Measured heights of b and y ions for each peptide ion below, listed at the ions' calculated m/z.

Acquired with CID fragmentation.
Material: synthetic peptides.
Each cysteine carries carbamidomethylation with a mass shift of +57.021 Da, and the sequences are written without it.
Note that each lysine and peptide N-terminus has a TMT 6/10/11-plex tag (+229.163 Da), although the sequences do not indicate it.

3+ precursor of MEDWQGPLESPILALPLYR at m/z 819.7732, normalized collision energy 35
331.21/1% (y5^2)
338.18/3% (y2)
361.21/1% (b1)
479.81/1% (y8^2)
490.25/4% (b2)
528.33/16% (y9^2)
548.32/100% (y4)
571.85/8% (y10^2)
605.28/7% (b3)
636.37/5% (y11^2)
661.40/53% (y5)
692.91/11% (y12^2)
732.44/44% (y6)
741.44/17% (y13^2)
769.95/20% (y14^2)
791.36/22% (b4)
833.98/1% (y15^2)
845.52/20% (y7)
919.42/43% (b5)
927.02/2% (y16^2)
958.61/6% (y8)
976.44/25% (b6)
984.53/2% (y17^2)
1055.66/55% (y9)
1073.49/1% (b7)
1142.69/18% (y10)
1186.58/11% (b8)
1271.74/3% (y11)
1315.62/25% (b9)
1384.82/4% (y12)
1402.65/14% (b10)
1481.87/2% (y13)

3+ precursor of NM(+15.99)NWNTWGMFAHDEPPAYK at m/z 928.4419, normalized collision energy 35
344.21/2% (b1)
376.28/14% (y1)
402.74/7% (y5^2)
539.34/7% (y2)
593.31/12% (y8^2)
605.29/2% (b3)
610.38/9% (y3)
628.83/5% (y9^2)
702.36/12% (y10^2)
707.43/18% (y4)
767.88/4% (y11^2)
791.37/5% (b4)
796.39/7% (y12^2)
804.48/100% (y5)
868.39/20% (b12^2)
889.43/9% (y13^2)
905.41/7% (b5)
933.52/5% (y6)
990.42/71% (b14^2)
996.98/2% (y15^2)
1006.46/7% (b6)
1038.95/7% (b15^2)
1048.55/20% (y7)
1122.99/2% (b17^2)
1185.61/14% (y8)
1192.54/5% (b7)
1204.52/4% (b18^2)
1220.56/2% (y18^2)
1249.56/4% (b8)
1256.65/5% (y9)
1380.60/5% (b9)
1527.67/5% (b10)
1534.76/4% (y11)
1598.71/9% (b11)

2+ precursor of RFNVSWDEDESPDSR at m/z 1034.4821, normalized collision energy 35
377.18/1% (y3)
386.27/2% (b1)
474.23/4% (y4)
533.34/1% (b2)
561.26/29% (y5)
567.80/7% (b7^2)
632.32/1% (b8^2)
647.38/4% (b3)
689.83/4% (b9^2)
690.31/63% (y6)
746.45/3% (b4)
754.35/3% (b10^2)
797.87/6% (b11^2)
805.33/56% (y7)
833.48/3% (b5)
903.91/11% (b13^2)
934.37/67% (y8)
947.43/9% (b14^2)
1019.56/8% (b6)
1049.40/3% (y9)
1134.59/100% (b7)
1235.48/3% (y10)
1263.63/12% (b8)
1322.51/4% (y11)
1378.66/93% (b9)
1421.58/3% (y12)
1507.70/19% (b10)
1535.62/2% (y13)
1594.73/4% (b11)
1682.69/4% (y14)
1806.81/66% (b13)
1893.85/3% (b14)

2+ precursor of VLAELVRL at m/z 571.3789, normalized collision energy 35
288.20/5% (y2)
315.20/2% (y5^2)
329.24/43% (b1)
387.27/16% (y3)
407.26/1% (y7^2)
442.32/27% (b2)
500.36/90% (y4)
505.83/85% (b7^2)
513.36/23% (b3)
629.40/10% (y5)
642.40/100% (b4)
700.44/37% (y6)
755.49/64% (b5)
813.52/80% (y7)
854.55/40% (b6)

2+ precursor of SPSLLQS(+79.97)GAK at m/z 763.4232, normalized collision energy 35
317.20/32% (b1)
376.28/100% (y1)
400.20/2% (y5^2)
414.26/5% (b2)
447.31/8% (y2)
501.29/9% (b3)
504.33/91% (y3)
513.28/1% (y7^2)
556.80/27% (y8^2)
605.33/13% (y9^2)
614.37/26% (b4)
671.33/14% (y4)
727.46/38% (b5)
799.39/2% (y5)
855.51/25% (b6)
912.48/10% (y6)
1022.51/3% (b7)
1025.56/6% (y7)
1079.53/2% (b8)
1112.59/25% (y8)
1150.57/23% (b9)
1209.64/29% (y9)